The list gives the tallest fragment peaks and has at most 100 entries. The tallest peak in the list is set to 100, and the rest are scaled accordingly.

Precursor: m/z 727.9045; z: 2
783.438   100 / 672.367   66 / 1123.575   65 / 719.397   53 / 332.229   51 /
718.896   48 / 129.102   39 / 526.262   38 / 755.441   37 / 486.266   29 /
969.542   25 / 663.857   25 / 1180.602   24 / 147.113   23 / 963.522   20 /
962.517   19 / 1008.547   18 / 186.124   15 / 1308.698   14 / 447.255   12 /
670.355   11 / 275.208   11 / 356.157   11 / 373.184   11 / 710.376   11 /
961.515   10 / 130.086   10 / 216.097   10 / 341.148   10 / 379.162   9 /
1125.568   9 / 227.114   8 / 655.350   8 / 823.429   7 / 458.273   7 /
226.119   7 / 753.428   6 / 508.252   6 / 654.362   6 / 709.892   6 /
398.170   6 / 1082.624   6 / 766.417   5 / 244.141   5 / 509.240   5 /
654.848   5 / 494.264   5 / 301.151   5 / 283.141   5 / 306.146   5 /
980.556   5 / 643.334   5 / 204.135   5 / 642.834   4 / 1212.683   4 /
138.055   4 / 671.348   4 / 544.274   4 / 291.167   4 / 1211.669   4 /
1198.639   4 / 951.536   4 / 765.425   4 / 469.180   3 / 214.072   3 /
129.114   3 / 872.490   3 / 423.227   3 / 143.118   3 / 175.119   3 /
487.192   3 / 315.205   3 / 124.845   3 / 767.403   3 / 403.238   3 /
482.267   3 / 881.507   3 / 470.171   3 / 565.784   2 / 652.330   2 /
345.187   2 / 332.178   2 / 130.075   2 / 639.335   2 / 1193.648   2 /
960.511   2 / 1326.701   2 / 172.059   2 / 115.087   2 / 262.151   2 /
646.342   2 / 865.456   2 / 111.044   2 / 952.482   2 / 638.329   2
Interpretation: SRELPSLPQDGKK, 99%
Modified residues: none
Molecular formula: C62H107N19O21
Mass error: +3.8 ppm
Share of listed intensity explained: 76%
Backbone bonds with an ion: 10 of 12
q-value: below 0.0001
Source protein: Dihydrolipoyl dehydrogenase (Celly_0193, F0RGK3)
Residues: 146-158
Protein's organism: Cellulophaga lytica
Order not shown by the fragments: S1-R2, P8-Q9
Matched peaks:
  783.438 b7+
  672.367 y6+
  1123.575 b10+
  719.397 p-NH3++
  332.229 y3+
  718.896 p-H2O++
  129.102 y1-H2O+
  526.262 internal-PQDGK
  755.441 a7+
  486.266 b4+
  969.542 y9+
  1180.602 b11+
  147.113 y1+
  1008.547 b9+
  186.124 internal-GK
  1308.698 b12+
  447.255 y4+
  670.355 b6+
  275.208 y2+
  356.157 b3-NH3+
  373.184 b3+
  130.086 y1-NH3+
  341.148 internal-PQD
  227.114 b2-NH3+
  655.350 y6-NH3+
  458.273 a4+
  226.119 internal-PQ
  654.362 y6-H2O+
  398.170 internal-PQDG
  1082.624 y10+
  766.417 b7-NH3+
  244.141 b2+
  654.848 b12++
  301.151 internal-DGK
  980.556 a9+
  1211.669 y11+
  951.536 y9-H2O+
  765.425 b7-H2O+
  129.114 R immonium
  872.490 y8+
  315.205 y3-NH3+
  345.187 a3+
  1193.648 y11-H2O+
  646.342 b12-NH3++

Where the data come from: Organisms in this study: Cellulophaga lytica and Pseudosulfitobacter pseudonitzschiae. Sample details: material: cells from agar colonies; medium: RMAR agar (1.2% agar). Enzyme: trypsin. The measurements used Orbitrap Exploris 480 as the mass spectrometer and HCD for fragmentation.